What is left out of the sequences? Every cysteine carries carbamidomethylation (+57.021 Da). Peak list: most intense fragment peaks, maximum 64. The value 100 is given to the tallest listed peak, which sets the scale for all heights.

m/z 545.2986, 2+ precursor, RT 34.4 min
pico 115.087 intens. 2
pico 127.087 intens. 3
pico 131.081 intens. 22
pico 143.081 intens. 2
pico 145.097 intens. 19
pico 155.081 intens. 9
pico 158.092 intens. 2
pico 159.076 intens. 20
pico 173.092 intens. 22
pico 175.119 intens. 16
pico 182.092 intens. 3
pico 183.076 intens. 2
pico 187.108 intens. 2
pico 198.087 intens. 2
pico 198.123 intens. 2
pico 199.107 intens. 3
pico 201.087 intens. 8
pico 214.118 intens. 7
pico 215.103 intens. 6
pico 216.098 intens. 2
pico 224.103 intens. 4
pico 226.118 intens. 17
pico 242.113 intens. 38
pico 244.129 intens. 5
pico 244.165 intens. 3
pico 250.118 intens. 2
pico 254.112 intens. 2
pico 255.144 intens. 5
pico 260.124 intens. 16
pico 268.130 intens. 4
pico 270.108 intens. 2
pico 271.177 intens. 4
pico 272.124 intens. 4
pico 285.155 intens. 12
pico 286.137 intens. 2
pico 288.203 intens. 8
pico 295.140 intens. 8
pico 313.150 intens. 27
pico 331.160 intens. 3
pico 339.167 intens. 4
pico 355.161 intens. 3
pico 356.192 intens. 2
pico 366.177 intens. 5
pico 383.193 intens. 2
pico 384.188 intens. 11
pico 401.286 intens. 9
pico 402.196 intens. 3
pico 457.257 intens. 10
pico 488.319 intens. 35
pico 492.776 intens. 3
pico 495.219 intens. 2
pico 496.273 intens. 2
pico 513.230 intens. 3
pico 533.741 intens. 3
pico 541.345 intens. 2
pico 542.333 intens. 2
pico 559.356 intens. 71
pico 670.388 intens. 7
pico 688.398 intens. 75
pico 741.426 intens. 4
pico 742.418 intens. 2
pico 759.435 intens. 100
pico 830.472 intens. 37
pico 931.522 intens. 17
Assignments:
| m/z | ion |
|---|---|
| 175.119 | y1 |
| 288.203 | y2 |
| 401.286 | y3 |
| 488.319 | y4 |
| 559.356 | y5 |
| 688.398 | y6 |
| 759.435 | y7 |
| 830.472 | y8 |
| 931.522 | y9 |
| 159.076 | b2 |
| 260.124 | b3 |
| 331.160 | b4 |
| 402.196 | b5 |
| 158.092 | y1-NH3 |
| 271.177 | y2-NH3 |
| 541.345 | y5-H2O |
| 542.333 | y5-NH3 |
| 670.388 | y6-H2O |
| 741.426 | y7-H2O |
| 457.257 | y9-H2O^2+ |
| 492.776 | y10-H2O^2+ |
| 242.113 | b3-H2O |
| 313.150 | b4-H2O |
| 384.188 | b5-H2O |
| 513.230 | b6-H2O |
| 131.081 | a2 |
| 115.087 | AA-CO internal |
| 143.081 | AA internal |
| 145.097 | AT-CO internal |
| 155.081 | AT-H2O internal |
| 173.092 | AT internal |
| 183.076 | AE-H2O internal |
| 201.087 | AE internal |
| 226.118 | ATA-H2O internal |
| 244.129 | ATA internal |
| 254.112 | AAE-H2O internal |
| 272.124 | AAE internal |
Best match: SATAAEASLLR
Match confidence: 0.99
Chemical formula: C45H80N14O17 | Calculated mass: 1088.5826 Da | Precursor error: +0.1 ppm | Explained intensity: 87% | Precursor neutral mass: 1088.583 Da

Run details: Source species: Homo sapiens. Note that fragmentation was by HCD.